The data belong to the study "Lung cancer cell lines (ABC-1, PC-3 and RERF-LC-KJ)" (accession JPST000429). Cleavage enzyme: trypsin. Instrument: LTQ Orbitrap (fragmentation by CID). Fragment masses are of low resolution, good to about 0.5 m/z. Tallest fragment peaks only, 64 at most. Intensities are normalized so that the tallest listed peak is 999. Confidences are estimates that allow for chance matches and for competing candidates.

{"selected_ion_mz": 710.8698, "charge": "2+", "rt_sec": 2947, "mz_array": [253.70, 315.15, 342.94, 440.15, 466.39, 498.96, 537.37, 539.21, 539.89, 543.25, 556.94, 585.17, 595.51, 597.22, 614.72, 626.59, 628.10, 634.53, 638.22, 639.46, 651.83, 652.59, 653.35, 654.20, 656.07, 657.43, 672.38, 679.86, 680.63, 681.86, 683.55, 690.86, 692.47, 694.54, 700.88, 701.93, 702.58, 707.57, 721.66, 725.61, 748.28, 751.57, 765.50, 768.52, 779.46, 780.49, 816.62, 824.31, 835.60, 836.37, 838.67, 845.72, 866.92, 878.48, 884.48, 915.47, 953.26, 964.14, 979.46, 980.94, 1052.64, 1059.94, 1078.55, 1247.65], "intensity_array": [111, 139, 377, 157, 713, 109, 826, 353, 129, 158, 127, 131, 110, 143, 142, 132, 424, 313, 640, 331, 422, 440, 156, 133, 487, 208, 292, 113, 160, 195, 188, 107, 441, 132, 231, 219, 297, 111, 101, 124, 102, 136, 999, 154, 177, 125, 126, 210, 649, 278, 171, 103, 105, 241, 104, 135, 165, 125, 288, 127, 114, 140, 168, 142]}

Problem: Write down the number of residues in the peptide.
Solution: It has 13 residues.

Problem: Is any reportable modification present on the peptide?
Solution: Modified: yes (acetylation on the N-terminus).

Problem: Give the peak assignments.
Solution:
- y(4), 466.39
- y(5) +A, 537.37
- y(7) +PM, 765.50
- b(5), 585.17
- b(8) +APM, 884.48
- b(10) +AP, 1052.64

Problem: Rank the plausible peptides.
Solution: [Acetyl]-TKTDPAPMAPPPR
Est. probability: 0.98

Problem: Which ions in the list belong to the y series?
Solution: y4, y5 and y7.

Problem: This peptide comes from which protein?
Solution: CAP-Gly domain-containing linker protein 3 (CLIP3, Q96DZ5), residues 2 to 14.